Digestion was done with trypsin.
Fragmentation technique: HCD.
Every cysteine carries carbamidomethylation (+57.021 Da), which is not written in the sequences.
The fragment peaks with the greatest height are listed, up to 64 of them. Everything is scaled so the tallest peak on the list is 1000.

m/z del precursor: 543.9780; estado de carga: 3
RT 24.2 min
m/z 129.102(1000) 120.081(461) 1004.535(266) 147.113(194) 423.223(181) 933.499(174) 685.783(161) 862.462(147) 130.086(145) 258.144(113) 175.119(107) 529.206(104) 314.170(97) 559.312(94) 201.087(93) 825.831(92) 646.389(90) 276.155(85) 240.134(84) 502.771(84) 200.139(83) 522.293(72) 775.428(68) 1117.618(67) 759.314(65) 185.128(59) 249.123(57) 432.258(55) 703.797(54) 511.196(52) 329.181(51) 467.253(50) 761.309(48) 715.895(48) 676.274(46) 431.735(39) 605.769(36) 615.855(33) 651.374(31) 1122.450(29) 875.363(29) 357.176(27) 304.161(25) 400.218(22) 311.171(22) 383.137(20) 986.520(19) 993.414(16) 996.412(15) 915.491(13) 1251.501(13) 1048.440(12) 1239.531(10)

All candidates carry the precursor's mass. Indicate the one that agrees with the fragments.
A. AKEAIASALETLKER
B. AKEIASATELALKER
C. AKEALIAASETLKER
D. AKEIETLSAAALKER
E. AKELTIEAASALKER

AKEALIAASETLKER, candidate C. Ion types: b and y; matched: 13 for A, 9 for B, 19 for C, 7 for D and 7 for E.

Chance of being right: 0.99
Marked peaks:
y9+ 1004.535
y7-NH3++ 423.223
y8+ 933.499
y7+ 862.462
y1+ 175.119
int(EAL) 314.170
y10++ 559.312
y5+ 646.389
y9++ 502.771
b2+ 200.139
y6+ 775.428
y10+ 1117.618
y3+ 432.258
b3+ 329.181
y8++ 467.253
y13++ 715.895
y7++ 431.735
y11++ 615.855
y12++ 651.374
y2+ 304.161
b4+ 400.218
b3-H2O+ 311.171
y9-H2O+ 986.520
y8-H2O+ 915.491